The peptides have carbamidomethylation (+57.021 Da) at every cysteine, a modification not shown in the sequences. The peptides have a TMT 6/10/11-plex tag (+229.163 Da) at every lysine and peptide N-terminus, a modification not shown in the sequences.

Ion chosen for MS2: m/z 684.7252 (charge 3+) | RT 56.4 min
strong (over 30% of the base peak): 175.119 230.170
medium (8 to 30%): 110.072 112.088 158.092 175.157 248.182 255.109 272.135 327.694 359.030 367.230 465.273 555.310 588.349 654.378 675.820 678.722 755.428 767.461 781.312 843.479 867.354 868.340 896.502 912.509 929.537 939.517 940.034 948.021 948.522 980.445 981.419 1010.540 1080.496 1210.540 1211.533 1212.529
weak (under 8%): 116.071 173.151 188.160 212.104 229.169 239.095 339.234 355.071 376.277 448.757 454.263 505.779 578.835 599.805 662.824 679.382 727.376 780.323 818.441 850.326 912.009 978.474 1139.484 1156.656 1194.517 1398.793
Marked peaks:
ion	m/z
Imm-H	110.07
Imm-R-NH3	112.09
y1-NH3	158.09
y1	175.12
internal-PN	212.10
whole tag	230.17
y2-H2O	272.14
b4 2+	327.69
a1	339.23
b1	367.23
b6 2+	448.76
b2	454.26
y6 2+	465.27
b7 2+	505.78
b3	555.31
y8 2+	578.84
b4	654.38
precursor-H2O 3+	678.72
internal-PNKAD	755.43
b5	767.46
y13 2+	843.48
b6	896.50
y6-NH3	912.51
y6	929.54
b13 2+	939.52
b7	1010.54
y8	1156.66
y10	1398.79
Ranked matches:
1. HSTVLENLPNKADR: high
Modified residues: only the fixed ones | Precursor mass error: +0.4 ppm | Bonds covered: 9 of 13 | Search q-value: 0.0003 | From protein: Serotransferrin (TF, A0ABI7XZV6) | Location: 231-244 | Protein's organism: Felis catus | Measured neutral mass: 2051.154 Da | Order taken from the database: P9-D13

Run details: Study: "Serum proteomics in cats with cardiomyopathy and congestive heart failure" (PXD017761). Species sampled: Felis catus. The sample: material: serum. The sample was digested using trypsin. Acquisition was done on Q Exactive.